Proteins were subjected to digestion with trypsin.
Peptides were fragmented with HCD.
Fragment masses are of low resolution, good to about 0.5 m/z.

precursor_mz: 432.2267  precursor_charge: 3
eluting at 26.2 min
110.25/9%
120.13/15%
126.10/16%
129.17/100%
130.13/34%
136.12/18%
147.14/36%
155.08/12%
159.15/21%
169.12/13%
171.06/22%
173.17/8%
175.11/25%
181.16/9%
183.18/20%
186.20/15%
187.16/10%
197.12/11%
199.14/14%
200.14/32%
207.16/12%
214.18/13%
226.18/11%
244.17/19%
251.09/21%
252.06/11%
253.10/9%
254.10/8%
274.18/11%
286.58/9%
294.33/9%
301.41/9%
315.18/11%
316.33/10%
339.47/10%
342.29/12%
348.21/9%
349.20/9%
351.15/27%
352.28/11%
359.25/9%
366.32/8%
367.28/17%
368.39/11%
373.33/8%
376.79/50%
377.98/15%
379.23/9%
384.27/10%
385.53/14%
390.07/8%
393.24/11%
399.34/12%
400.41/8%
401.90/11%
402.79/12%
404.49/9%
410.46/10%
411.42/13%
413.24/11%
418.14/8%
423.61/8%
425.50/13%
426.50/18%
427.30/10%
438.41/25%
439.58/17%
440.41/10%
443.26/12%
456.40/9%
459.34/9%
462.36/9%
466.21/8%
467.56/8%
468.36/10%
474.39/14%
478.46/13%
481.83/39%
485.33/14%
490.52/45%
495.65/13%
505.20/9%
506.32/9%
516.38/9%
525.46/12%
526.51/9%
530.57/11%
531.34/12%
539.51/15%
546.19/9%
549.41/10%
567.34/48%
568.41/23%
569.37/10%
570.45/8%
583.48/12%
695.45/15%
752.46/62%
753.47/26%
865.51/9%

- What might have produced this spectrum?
  ESVNLGKSEGFK
Estimated probability: 0.99

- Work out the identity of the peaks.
  F immonium 120.13, y1-H2O+ 129.17, y1+ 147.14, y2+ 294.33, y6++ 348.21, y3+ 351.15, y7++ 376.79, y9++ 490.52, y5+ 567.34, y5+ 13C 568.41, y11++ 583.48, y6+ 695.45, y7+ 752.46, y7+ 13C 753.47, y8+ 865.51